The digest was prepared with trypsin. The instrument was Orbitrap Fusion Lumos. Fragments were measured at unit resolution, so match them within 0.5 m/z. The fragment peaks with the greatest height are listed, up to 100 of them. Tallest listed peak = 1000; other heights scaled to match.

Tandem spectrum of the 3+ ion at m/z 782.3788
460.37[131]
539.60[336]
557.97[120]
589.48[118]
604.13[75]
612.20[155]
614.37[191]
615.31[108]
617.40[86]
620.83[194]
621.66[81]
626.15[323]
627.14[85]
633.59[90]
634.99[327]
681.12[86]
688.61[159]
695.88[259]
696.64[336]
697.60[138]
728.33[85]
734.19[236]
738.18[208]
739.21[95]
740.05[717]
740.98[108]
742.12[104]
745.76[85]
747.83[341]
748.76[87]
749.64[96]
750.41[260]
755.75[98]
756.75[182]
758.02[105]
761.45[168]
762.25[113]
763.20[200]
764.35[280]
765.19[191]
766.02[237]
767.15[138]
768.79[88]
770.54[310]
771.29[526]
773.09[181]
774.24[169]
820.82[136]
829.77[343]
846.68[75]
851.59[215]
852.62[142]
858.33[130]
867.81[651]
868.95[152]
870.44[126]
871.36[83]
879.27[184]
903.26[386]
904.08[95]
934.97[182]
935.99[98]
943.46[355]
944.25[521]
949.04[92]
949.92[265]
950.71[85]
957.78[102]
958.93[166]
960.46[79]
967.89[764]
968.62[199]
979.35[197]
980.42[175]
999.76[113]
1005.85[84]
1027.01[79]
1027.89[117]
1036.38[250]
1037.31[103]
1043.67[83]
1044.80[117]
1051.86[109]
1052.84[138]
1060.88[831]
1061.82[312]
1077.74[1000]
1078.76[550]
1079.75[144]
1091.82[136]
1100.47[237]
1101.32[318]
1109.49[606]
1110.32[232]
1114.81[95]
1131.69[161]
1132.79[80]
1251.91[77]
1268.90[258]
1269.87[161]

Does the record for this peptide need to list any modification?
No.

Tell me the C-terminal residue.
K = lysine.

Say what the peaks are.
* 460.37 = y4
* 589.48 = y5 +E
* 851.59 = y7 +YV
* 1077.74 = y9 +PE
* 539.60 = y9++
* 903.26 = y16++
* 967.89 = y17++ +E
* 1060.88 = y18++ +W
* 1109.49 = y19++ +P
* 740.05 = y19+++
* 846.68 = b7
* 1044.80 = b9 +PT
* 1131.69 = b10 +S
* 1268.90 = b11 +H
* 634.99 = b11++
* 747.83 = b13++ +PE
* 879.27 = b15++ +YV
* 979.35 = b17++ +EA
* 1036.38 = b18++ +N
* 1251.91 = b11-NH3
* 626.15 = b11-H2O++
* 1027.01 = b18-H2O++
* 688.61 = y6 or b5
* 829.77 = y15++ or b14++
* 943.46 = b16++ or b8
* 1100.47 = b19++ or y19-H2O++
* 852.62 = y7 M+1
* 1078.76 = y9 M+1
* 1132.79 = b10 M+1
* 1269.87 = b11 M+1

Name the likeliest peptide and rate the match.
KPWEFTGPTSHPEYVEANQK - 99%

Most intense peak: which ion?
The m/z 1077.74 peak is y9, meaning the last 9 residues (PEYVEANQK), charge 1+.

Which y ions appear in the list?
y4, y5, y7, y9, y16, y17, y18 and y19.